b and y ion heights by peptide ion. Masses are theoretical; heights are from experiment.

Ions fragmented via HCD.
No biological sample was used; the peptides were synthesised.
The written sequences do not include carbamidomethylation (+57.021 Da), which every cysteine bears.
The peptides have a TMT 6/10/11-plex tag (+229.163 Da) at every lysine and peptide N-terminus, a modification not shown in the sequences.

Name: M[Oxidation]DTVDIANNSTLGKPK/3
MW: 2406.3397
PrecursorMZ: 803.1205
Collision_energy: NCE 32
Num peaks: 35
376.28 7 y1
377.21 7 b1
415.80 8 y3^2
444.31 21 y4^2
473.33 100 y2
492.23 14 b2
500.85 16 y5^2
551.37 13 y6^2
593.28 6 b3
594.89 14 y7^2
651.91 13 y8^2
692.35 7 b4
708.93 17 y9^2
800.99 44 y11^2
807.38 33 b5
830.59 6 y3
858.51 14 y12^2
887.61 40 y4
908.04 15 y13^2
920.46 16 b6
958.56 26 y14^2
968.02 40 b14^2
991.50 13 b7
1000.69 19 y5
1016.08 15 y15^2
1101.74 10 y6
1105.54 6 b8
1188.77 7 y7
1219.58 2 b9
1302.81 4 y8
1306.61 2 b10
1407.66 1 b11
1416.86 4 y9
1487.89 3 y10
1520.75 2 b12

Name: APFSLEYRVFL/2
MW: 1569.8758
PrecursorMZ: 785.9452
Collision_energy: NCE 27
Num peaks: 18
279.17 7 y2
301.21 100 b1
378.24 1 y3
398.26 1 b2
534.34 2 y4
545.33 3 b3
597.33 22 b8^2
632.36 4 b4
635.85 9 y10^2
646.86 11 b9^2
697.40 51 y5
720.40 22 b10^2
826.45 3 y6
874.49 45 b6
1026.56 3 y8
1037.55 2 b7
1173.63 2 y9
1270.68 53 y10

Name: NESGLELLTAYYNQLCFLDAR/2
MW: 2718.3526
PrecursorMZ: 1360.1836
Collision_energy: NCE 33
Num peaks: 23
175.12 10 y1
246.16 100 y2
344.21 14 b1
361.18 7 y3
473.26 24 b2
474.27 7 y4
560.29 14 b3
617.31 14 b4
621.34 7 y5
730.39 21 b5
781.37 7 y6
859.44 38 b6
894.45 3 y7
972.52 24 b7
1085.60 28 b8
1136.55 7 y9
1186.65 10 b9
1257.69 7 b10
1299.61 7 y10
1420.75 3 b11
1462.68 7 y11
1533.72 3 y12
1634.76 3 y13

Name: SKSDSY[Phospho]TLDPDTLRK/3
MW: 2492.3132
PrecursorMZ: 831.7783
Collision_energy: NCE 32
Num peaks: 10
373.76 13 y4^2
376.28 3 y1
438.76 3 b4^2
479.80 100 y6^2
537.31 1 y7^2
768.37 7 b9^2
809.41 4 y11^2
876.52 3 b4
958.59 4 y6
1535.74 13 b9

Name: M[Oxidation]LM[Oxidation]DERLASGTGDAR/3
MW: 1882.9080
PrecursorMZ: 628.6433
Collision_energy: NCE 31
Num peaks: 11
175.12 4 y1
246.16 100 y2
502.27 4 y10^2
519.25 1 y5
566.79 78 y11^2
576.27 1 y6
663.31 3 y7
734.34 1 y8
752.35 7 b4
819.89 15 b13^2
847.43 1 y9

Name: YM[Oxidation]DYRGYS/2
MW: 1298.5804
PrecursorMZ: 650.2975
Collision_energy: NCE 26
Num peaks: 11
269.11 1 y2
393.23 3 b1
487.73 8 b5^2
516.24 2 b6^2
540.27 2 b2
597.78 8 b7^2
645.30 100 y5
655.30 64 b3
760.33 1 y6
818.36 2 b4
907.36 2 y7

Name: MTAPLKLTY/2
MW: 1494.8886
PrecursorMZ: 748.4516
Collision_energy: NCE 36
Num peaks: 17
182.08 1 y1
283.13 3 y2
361.21 61 b1
462.26 65 b2
482.31 3 y6^2
533.30 89 b3
550.85 100 b6^2
607.39 68 b7^2
630.35 9 b4
657.91 46 b8^2
743.43 29 b5
753.47 28 y4
866.55 8 y5
963.61 99 y6
1034.64 26 y7
1100.69 2 b6
1135.69 35 y8

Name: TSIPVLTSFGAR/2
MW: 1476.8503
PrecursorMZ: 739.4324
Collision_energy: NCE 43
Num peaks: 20
175.12 40 y1
246.16 3 y2
303.18 8 y3
331.22 37 b1
418.25 100 b2
450.25 9 y4
531.33 61 b3
537.28 9 y5
628.39 6 b4
638.33 7 y6
727.46 33 b5
751.41 9 y7
840.54 8 b6
850.48 4 y8
941.59 2 b7
947.53 53 y9
1028.62 1 b8
1060.61 6 y10
1147.65 12 y11
1303.75 5 b11